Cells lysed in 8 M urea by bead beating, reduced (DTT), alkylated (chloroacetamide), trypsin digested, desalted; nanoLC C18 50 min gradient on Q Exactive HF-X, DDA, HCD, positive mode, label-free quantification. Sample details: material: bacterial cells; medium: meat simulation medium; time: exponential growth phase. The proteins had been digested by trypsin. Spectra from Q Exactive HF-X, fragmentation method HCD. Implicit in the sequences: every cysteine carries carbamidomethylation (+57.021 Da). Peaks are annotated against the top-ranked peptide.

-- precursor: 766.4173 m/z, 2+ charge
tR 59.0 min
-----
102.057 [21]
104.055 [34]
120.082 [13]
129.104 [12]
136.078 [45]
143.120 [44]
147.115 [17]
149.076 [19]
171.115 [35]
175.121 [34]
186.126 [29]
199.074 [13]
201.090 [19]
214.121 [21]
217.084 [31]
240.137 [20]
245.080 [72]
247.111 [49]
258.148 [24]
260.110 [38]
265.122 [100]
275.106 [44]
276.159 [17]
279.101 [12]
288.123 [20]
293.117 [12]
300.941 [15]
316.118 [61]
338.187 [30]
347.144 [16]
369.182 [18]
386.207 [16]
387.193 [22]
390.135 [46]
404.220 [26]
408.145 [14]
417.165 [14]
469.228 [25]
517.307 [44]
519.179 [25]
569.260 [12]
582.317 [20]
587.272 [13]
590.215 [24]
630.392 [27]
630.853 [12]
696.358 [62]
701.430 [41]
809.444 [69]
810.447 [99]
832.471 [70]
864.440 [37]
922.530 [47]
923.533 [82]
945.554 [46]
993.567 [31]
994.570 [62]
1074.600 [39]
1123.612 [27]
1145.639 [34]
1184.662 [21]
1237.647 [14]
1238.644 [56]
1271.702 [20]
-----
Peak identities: y1 +K (147.115) | y2 +E (276.159) | y3 +Q (404.220) | y4 +I (517.307) | y5 +I (630.392) | y6 +A (701.430) | y7 +M (832.471) | y8 +I (945.554) | y9 +E (1074.600) | y10 +A (1145.639) | b2 +GL (171.115) | b3 +S (258.148) | b4 +E (387.193) | b6 +AE (587.272) | y1-18 (129.104) | y3-18 (386.207) | b3-18 (240.137) | b4-18 (369.182) | b6-18 (569.260) | a2 (143.120) | internal-SEA (288.123) | internal-SEAE (417.165) | E immonium (102.057) | M immonium (104.055)
Shortlist:
#1 GLSEAEIMAIIQEK, 99%
PTMs: none
Intensity explained: 31%
Backbone bonds with an ion: 12 of 13
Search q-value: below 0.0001
Organism: Carnobacterium divergens
Likely interfering peptide: EYDEALLNLMYR, 2+, precursor 765.38. Ions: y1 (175.121) | b2 (293.117) | y2 (338.187) | b3 (408.145) | y3 (469.228) | y4 (582.317) | y5 (696.358) | y6 (809.444) | y7 (922.530) | y8 (993.567) | y10 (1237.647)